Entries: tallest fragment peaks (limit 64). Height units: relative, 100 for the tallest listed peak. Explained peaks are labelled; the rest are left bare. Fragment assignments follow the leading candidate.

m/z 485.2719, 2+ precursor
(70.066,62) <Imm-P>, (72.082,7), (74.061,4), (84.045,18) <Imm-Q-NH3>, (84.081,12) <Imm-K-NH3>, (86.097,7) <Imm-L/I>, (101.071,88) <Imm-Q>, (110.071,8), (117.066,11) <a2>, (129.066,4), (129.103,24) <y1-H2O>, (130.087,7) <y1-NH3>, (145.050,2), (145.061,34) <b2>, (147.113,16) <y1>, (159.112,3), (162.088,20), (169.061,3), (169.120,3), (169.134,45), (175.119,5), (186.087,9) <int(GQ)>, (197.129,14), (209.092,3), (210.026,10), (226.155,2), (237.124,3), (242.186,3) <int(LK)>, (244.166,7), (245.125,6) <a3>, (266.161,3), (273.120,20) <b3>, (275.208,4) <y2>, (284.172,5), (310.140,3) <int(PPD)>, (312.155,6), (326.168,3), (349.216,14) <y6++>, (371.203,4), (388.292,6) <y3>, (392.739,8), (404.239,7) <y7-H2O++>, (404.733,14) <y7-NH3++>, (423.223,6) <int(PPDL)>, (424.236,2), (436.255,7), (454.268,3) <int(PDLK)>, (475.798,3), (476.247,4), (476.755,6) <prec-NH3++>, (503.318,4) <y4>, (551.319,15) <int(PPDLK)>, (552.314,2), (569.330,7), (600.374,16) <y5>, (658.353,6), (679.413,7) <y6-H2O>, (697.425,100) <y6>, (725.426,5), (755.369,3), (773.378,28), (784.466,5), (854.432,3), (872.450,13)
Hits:
1. SGQPPDLKK (near certain)
Modifications: none
Chemical formula: C42H72N12O14
Mass error: +0.2 ppm
Matched intensity: 67%
Backbone bonds with an ion: 7 of 8
Neutral mass: 968.529 Da

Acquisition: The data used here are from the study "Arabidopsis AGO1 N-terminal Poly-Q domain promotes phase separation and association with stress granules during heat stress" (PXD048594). Species: Arabidopsis thaliana. Recorded for this sample: material: seedlings, GFP immunoprecipitate. Digestion was done with trypsin. MS used: Q Exactive Plus.